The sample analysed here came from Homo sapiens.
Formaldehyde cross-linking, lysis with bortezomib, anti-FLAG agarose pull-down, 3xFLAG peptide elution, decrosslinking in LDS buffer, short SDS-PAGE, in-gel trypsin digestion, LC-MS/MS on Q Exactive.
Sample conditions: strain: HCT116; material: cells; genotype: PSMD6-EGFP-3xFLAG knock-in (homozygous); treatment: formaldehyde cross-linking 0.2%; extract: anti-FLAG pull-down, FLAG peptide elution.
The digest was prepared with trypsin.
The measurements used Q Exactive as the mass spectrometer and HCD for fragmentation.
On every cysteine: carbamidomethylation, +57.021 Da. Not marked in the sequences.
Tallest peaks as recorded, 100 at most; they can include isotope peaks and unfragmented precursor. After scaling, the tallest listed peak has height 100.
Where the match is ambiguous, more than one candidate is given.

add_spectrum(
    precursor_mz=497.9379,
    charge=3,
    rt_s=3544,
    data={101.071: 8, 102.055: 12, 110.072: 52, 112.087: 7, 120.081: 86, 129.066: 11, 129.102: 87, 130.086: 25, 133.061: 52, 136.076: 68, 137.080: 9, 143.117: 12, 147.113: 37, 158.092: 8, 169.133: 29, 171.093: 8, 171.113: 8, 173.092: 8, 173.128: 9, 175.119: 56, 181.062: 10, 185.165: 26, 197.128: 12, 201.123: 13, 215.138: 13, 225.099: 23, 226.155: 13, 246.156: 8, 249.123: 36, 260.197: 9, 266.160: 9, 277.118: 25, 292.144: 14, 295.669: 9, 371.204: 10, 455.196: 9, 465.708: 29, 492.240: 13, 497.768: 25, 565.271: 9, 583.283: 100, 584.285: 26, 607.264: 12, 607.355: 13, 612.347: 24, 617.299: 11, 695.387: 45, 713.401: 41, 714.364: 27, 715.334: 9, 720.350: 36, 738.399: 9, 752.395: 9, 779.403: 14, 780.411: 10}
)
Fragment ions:
m/z 110.07: Imm-H
m/z 129.10: y1-H2O
m/z 130.09: y1-NH3
m/z 147.11: y1
m/z 226.16: b2
m/z 266.16: y2-H2O
m/z 292.14: y5++
m/z 371.20: y3
m/z 565.27: y5-H2O
m/z 583.28: y5
m/z 584.29: y5 13C
m/z 612.35: b5
m/z 695.39: b6-H2O
m/z 713.40: b6
m/z 779.40: y7
m/z 780.41: y7 13C
Rank 1: KPSWLTPVPDSHK - 98%
Elemental formula: C69H106N18O19 | Calculated monoisotopic mass: 1490.7882 Da | Error: +2.5 ppm | Intensity explained: 40%